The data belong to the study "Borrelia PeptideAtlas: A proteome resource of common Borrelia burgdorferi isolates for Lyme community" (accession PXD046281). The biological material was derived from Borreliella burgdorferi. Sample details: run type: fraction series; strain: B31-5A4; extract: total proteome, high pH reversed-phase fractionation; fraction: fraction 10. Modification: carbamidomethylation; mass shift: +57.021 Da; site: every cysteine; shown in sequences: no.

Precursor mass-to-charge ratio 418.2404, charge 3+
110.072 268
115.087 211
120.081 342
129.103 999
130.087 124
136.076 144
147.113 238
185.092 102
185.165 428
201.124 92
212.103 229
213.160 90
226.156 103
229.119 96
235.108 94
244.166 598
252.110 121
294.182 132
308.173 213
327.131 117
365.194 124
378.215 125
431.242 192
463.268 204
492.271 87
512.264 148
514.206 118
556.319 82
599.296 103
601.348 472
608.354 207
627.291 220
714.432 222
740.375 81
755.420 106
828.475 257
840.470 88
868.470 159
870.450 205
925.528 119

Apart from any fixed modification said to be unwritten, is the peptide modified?
Yes (acetylation on the N-terminus).

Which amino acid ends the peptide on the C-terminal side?
K = lysine.

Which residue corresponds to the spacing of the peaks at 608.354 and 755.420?
A difference of 147.066 is observed; it matches phenylalanine (F), residue mass 147.068.

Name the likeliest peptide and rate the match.
1) (ac)-VKLDFGGHIPK, probability 0.99

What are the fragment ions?
m/z 129.10: y1-18
m/z 244.17: y2
m/z 120.08: imm F
m/z 110.07: imm H
m/z 147.11: y1
m/z 308.17: int GHI
m/z 608.35: y6
m/z 870.45: y8
m/z 378.22: y7(2+)
m/z 130.09: y1-17
m/z 365.19: int GGHI
m/z 252.11: int GGH
m/z 755.42: y7
m/z 226.16: y2-18
m/z 492.27: y9(2+)
m/z 556.32: y10(2+)

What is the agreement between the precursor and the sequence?
m/z (calc) = 418.2398; error = +1.4 ppm.

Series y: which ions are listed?
y1, y2, y6, y7, y8, y9 and y10.